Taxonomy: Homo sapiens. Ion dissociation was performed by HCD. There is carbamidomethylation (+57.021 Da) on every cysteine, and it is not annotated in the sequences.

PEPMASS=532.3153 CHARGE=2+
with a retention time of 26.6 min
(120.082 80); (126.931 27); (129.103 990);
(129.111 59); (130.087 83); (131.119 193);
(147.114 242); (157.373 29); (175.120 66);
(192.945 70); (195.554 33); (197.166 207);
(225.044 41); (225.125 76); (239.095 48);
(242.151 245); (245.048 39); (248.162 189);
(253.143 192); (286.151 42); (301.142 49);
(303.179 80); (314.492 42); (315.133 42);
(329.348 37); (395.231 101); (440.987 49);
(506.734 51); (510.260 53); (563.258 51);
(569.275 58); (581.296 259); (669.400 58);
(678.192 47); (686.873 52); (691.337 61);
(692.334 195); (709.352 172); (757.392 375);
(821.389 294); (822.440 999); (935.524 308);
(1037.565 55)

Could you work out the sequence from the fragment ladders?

Precursor: m/z 532.3153; charge: 2+; neutral mass: 1062.616 Da.

Beginning at water plus a proton (19.018), read the y ions from the C-terminus:
y1 147.114: +128.096 = K
y2 248.162: +101.048 = T
y3 395.231: +147.069 = F
y4 510.260: +115.029 = D
y5 581.296: +71.036 = A
y6 709.352: +128.056 = Q
y7 822.440: +113.088 = L/I
y8 935.524: +113.084 = L/I
What is left from the last y ion to MH+: 128.10 = K

Spectrum assigned to KIIQADFTK (calc. 1062.607 Da). The ladders do not distinguish L from I.

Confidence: secure, 99%
Peak assignments:
120.082	Imm-F
129.103	y1-H2O
130.087	y1-NH3
147.114	y1
242.151	internal IQ
248.162	y2
315.133	internal QAD
395.231	y3
510.260	y4
581.296	y5
669.400	b6
692.334	y6-NH3
709.352	y6
822.440	y7
935.524	y8